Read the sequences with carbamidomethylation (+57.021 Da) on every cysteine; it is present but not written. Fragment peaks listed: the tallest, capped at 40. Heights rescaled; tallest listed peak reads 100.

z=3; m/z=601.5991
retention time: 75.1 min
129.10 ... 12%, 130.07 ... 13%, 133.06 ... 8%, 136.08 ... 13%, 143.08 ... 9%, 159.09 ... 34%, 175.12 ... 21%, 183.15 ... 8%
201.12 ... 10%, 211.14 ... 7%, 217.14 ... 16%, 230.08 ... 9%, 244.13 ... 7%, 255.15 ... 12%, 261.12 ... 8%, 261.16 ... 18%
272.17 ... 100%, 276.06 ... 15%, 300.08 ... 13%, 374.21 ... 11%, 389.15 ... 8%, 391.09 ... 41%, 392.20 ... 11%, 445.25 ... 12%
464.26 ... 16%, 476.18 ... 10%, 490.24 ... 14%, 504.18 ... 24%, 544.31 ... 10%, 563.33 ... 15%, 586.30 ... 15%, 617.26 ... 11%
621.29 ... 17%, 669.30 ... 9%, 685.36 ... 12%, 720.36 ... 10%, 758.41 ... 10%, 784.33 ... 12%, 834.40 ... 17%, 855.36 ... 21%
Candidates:
#1 DCDILLSMADNYMNK (0.99)
Modifications: only the fixed ones; Formula: C74H119N19O27S3; Intensity explained: 35%; Bonds covered: 9 of 14; Observed mass: 1801.775 Da
Ions assigned:
129.10: y1-H2O
136.08: imm Y
244.13: y2-NH3
261.16: y2
276.06: b2
389.15: int. CDI
391.09: b3
392.20: y3
445.25: int. LLSM
476.18: a4
504.18: b4
617.26: b5
669.30: y5
784.33: y6
855.36: y7

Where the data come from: Protease: trypsin. Tandem mass spectra were obtained by HCD.